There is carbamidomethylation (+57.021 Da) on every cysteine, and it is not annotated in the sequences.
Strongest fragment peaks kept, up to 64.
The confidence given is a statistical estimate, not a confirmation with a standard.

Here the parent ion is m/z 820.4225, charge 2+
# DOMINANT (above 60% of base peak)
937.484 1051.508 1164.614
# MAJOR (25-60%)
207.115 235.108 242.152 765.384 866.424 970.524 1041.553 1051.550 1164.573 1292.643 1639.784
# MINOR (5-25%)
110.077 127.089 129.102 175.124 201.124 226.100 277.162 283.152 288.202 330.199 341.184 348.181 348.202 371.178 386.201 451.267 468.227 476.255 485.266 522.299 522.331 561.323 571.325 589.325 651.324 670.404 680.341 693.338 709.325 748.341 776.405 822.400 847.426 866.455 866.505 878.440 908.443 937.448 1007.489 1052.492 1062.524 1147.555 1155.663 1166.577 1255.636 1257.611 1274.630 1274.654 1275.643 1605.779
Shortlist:
- SFLQLNATNEAYIR - 99%
Mods: none
Molecular formula: C73H114N20O23
Theoretical neutral mass: 1638.8366 Da
Matched intensity: 47%
From protein: Annexin (TcWFU_010363, A0ABR4Q046)
Order not fixed by the main ion series: S1-F2, N9-E10, I13-R14
Annotation: a2 at 207.12, b2 at 235.11, y2 at 288.20, y3 at 451.27, b4 at 476.26, y4 at 522.30, b5-18 at 571.33, b5 at 589.33, y6 at 765.38, y7 at 866.42, y8 at 937.48, y9 at 1051.51, y10-17 at 1147.56, y10 at 1164.61, y11-18 at 1274.65, y11-17 at 1275.64, y11 at 1292.64

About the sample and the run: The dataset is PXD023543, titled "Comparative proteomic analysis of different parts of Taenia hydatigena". The sample was taken from Taenia hydatigena. The peptides result from digestion with trypsin. The spectra were recorded on TripleTOF 5600.